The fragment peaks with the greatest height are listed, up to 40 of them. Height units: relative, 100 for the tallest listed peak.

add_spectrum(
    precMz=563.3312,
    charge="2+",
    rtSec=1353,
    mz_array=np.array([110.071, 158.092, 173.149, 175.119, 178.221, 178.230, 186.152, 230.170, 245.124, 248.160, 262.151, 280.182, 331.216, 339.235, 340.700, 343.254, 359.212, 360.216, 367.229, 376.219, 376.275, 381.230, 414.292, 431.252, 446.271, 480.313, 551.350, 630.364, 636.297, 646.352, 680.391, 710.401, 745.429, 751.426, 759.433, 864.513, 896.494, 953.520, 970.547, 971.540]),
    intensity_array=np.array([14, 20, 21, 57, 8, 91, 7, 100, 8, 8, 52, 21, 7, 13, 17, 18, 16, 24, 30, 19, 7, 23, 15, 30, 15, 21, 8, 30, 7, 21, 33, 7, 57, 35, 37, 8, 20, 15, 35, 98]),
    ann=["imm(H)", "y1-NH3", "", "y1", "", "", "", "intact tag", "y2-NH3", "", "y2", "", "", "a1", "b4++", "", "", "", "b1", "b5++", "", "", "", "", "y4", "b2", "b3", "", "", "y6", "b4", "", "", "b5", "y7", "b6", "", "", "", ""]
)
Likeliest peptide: [TMT6plex]-HLAEAISR (almost certain, 99%)
Calculated monoisotopic mass: 1124.6505 Da
Mass error: -2.4 ppm
Matched intensity: 47%
Backbone bonds with an ion: 7 of 7
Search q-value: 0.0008
Protein match: Outer dynein arm-docking complex subunit 2 (Odad2, D3ZXG2)
Residues: 970-977
Order taken from the database: none

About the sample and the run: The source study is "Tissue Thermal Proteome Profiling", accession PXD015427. The sample was prepared from Rattus norvegicus. Digest: trypsin. Which instrument and fragmentation? Q Exactive and HCD.